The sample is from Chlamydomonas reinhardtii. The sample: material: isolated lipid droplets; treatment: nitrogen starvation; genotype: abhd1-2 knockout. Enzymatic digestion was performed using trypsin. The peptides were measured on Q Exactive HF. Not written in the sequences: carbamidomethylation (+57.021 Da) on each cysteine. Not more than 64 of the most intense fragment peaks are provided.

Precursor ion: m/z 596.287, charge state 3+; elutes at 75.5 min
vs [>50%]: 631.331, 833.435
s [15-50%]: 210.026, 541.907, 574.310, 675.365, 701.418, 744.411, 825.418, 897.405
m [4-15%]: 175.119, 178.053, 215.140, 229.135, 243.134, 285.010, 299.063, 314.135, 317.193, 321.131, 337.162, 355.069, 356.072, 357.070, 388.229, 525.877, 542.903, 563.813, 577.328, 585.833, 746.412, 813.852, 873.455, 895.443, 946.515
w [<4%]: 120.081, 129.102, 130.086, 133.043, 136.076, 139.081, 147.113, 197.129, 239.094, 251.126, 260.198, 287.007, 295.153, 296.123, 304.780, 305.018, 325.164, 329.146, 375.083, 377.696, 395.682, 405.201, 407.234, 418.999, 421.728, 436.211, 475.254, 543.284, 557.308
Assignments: {"175.119": "y1 +R", "317.193": "y3 +AA", "388.229": "y4 +A", "574.310": "y5 +W", "631.331": "y6 +G", "744.411": "y7 +L", "873.455": "y8 +E"}
Putative peptide: AQQNNDTAAELGWAAAR
Certainty: 90%
Mods: none
Formula: C74H115N25O27
Monoisotopic mass: 1785.8394 Da
Share of listed intensity explained: 27%
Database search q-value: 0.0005
Source protein: ADP-ribosylglycohydrolase (CHLRE_11g477950v5, A0A2K3D8I0)
Position in protein: 176-192
Protein's organism: Chlamydomonas reinhardtii
Observed mass: 1785.839 Da
Residues whose order the peaks leave open: A1-A9